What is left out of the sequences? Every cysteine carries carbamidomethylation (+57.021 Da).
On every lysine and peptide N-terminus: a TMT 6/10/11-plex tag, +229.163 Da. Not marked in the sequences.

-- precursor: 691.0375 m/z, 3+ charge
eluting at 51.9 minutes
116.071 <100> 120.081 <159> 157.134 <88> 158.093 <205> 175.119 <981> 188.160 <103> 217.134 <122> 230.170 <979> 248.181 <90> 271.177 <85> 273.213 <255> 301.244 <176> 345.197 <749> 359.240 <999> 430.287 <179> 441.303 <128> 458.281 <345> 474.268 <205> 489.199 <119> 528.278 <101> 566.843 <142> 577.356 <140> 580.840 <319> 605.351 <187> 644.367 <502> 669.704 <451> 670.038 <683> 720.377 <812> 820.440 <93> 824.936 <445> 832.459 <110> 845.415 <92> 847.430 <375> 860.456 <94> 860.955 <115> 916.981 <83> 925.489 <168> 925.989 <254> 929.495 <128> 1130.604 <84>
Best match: DLFDM(+15.99)KPFEDALR
How sure: 0.99
Competing matches: -
Modified residues: oxidation on M5
Molecular formula: C88[13C]8H149N19[15N]2O27S
Mass error: +2.2 ppm
Order taken from the database: M5-K6, P7-E9, A11-L12
Ions assigned:
imm F	120.08
y_1-NH3	158.09
y_1	175.12
intact tag	230.17
y_2-NH3	271.18
b_1	345.20
y_3	359.24
a_2	430.29
b_2	458.28
y_4	474.27
int(PFED)	489.20
a_3	577.36
b_3	605.35
precursor-CH4SO 3+	669.70
precursor-CH4SO 3+ 13C	670.04
b_4	720.38
y_7	847.43

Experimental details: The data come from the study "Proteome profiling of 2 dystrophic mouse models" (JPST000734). Organism(s): Mus musculus. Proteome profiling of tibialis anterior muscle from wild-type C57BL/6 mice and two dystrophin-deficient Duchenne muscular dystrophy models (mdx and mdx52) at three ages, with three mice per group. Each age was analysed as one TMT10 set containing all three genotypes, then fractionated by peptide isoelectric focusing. The sample: strain: C57BL/6 background; material: tibialis anterior muscle; health: mixed: healthy and Duchenne muscular dystrophy models; multiplexed genotypes: wild type, mdx, mdx52 (3 mice each); fraction: IEF fraction 27. Proteins were proteolysed with trypsin. The fragmentation method was HCD, and the measurements were made on Q Exactive.